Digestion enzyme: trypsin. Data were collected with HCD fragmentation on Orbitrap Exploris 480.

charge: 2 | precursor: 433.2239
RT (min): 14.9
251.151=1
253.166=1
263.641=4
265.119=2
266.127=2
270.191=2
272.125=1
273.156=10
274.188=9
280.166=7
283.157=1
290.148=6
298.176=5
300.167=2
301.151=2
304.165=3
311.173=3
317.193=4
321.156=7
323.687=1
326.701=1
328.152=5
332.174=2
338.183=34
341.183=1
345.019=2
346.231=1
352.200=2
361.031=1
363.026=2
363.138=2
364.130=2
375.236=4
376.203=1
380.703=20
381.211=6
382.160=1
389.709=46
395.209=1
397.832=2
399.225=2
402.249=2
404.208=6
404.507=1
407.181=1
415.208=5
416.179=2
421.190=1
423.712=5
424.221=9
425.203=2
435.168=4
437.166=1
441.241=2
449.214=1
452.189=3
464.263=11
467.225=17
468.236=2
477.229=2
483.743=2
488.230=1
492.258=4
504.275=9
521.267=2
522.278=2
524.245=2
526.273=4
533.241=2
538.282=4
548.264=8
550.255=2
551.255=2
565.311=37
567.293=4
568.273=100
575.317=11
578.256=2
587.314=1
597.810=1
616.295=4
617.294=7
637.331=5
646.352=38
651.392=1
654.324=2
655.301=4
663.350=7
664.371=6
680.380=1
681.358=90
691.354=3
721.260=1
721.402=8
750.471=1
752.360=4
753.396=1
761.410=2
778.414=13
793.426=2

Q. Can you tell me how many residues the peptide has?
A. A total of 7 residues.

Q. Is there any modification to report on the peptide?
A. No, nothing to report.

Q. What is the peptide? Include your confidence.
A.
* SPLTEYR | 99%

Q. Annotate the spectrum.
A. [(280.17, "b3-H2O"), (298.18, "b3"), (321.16, "y2-NH3"), (332.17, "y5-H2O²⁺"), (338.18, "y2"), (341.18, "y5²⁺"), (380.70, "y6-H2O²⁺"), (381.21, "b4-H2O"), (389.71, "y6²⁺"), (399.23, "b4"), (424.22, "p-H2O²⁺"), (449.21, "y3-H2O"), (467.23, "y3"), (568.27, "y4"), (663.35, "y5-H2O"), (681.36, "y5"), (778.41, "y6")]

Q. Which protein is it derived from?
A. DNA gyrase subunit A (gyrA, Q1DE91), residues 583 to 589.

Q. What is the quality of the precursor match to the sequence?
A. The computed m/z is 433.2243; the error is therefore -1.0 ppm.